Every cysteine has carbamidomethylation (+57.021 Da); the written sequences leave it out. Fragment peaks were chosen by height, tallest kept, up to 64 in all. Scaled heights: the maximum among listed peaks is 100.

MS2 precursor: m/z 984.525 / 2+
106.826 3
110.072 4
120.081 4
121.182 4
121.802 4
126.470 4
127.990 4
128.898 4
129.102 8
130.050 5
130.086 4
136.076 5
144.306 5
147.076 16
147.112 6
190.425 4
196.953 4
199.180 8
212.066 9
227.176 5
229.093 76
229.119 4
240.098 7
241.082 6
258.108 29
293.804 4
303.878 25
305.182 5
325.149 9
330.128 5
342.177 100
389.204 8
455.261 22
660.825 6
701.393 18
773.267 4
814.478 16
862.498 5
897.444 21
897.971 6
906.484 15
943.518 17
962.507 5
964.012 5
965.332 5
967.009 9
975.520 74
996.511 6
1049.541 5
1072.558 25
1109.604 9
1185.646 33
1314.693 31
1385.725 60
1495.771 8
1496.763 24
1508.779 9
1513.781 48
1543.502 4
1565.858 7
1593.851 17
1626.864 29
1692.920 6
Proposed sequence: NNLLQAELEELRAVVEQ
Confidence: confident
Close rivals: none found
Elemental formula: C84H142N24O30; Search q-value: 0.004; Termini: one end was not made by the enzyme
Peaks accounted for: 342.177 = b3 | 229.093 = b2 | 975.520 = p-H2O 2+ | 1385.725 = y12 | 1513.781 = y13 | 1185.646 = y10 | 1314.693 = y11 | 1626.864 = y14 | 258.108 = y2-H2O | 1072.558 = y9 | 1496.763 = y13-NH3 | 455.261 = b4 | 701.393 = y6 | 1593.851 = b14 | 943.518 = y8 | 147.076 = y1 | 814.478 = y7 | 325.149 = b3-NH3 | 212.066 = b2-NH3 | 199.180 = int. LL-CO | 1495.771 = y13-H2O | 1565.858 = a14 | 1692.920 = b15 | 130.050 = y1-NH3 | 227.176 = int. LL | 229.119 = int. VE

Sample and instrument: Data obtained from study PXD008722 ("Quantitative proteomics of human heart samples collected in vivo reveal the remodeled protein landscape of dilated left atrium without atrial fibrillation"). Sample: Homo sapiens. Sample details: material: right atrium biopsy; clinical group: mitral valve regurgitation; fraction: 8. Protease: trypsin. Data were collected with HCD fragmentation on Q Exactive.